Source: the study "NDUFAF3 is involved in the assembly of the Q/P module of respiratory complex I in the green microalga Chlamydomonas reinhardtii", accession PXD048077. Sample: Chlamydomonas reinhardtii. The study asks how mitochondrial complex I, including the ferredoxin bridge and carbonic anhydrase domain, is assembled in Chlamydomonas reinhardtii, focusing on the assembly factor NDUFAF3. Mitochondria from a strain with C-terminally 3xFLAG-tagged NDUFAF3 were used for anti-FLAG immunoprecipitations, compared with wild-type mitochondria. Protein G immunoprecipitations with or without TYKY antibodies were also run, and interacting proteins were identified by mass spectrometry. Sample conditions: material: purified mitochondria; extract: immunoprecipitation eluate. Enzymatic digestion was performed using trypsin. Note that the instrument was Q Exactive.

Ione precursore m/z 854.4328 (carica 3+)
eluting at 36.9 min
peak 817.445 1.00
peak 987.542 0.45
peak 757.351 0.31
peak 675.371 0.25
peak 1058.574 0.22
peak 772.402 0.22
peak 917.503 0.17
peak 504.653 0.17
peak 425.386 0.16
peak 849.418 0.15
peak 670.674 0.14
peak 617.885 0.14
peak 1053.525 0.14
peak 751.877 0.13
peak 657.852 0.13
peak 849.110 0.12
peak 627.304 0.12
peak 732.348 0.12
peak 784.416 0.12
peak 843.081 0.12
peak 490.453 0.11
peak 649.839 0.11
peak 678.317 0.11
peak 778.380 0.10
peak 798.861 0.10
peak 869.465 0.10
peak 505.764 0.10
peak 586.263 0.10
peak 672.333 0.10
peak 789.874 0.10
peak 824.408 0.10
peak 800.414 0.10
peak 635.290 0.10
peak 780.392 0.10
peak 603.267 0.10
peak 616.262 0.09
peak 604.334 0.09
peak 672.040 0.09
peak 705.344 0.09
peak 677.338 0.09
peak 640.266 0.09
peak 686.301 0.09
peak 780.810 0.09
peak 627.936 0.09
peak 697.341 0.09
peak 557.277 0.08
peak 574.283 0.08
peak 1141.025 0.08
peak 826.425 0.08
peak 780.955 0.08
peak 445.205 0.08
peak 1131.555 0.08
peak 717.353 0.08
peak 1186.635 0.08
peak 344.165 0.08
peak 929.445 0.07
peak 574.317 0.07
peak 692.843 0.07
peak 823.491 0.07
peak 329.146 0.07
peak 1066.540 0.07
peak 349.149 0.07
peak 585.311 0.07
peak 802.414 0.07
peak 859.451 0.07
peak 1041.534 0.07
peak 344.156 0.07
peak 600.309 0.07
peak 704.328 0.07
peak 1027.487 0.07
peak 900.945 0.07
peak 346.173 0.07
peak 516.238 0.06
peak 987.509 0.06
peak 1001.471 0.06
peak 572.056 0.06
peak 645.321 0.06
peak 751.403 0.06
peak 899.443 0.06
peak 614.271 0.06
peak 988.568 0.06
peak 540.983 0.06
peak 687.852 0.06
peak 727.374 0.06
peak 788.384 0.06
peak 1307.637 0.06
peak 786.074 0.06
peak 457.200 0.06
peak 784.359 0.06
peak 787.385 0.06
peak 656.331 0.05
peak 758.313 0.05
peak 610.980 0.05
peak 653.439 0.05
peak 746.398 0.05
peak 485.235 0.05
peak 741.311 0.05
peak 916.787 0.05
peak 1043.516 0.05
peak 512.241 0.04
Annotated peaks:
y6: 604.33
y7 +A: 675.37
y8 +A: 746.40
y9 +A: 817.45
y11 +AV: 987.54
y12 +A: 1058.57
y13 +Q: 1186.64
y14 2+ +Q: 657.85
y17 2+ +AAS: 772.40
b5: 445.21
b6 +A: 516.24
b7 +S: 603.27
b8 +T: 704.33
y9-NH3: 800.41
y12-NH3: 1041.53
y13-NH3 2+: 585.31
y15-NH3 2+: 692.84
b8-H2O: 686.30
b9-H2O: 757.35
b9-NH3: 758.31
b11-H2O: 929.45
b12-NH3: 1001.47
internal AAAD: 329.15
internal SQQ: 344.16
Peptide: SNTAAASTAATAAASQQAAVAAADAASLK, probable, 90%
Modifications: none
Elemental formula: C104H177N33O42
Monoisotopic mass: 2560.2729 Da
Mass error: +1.4 ppm
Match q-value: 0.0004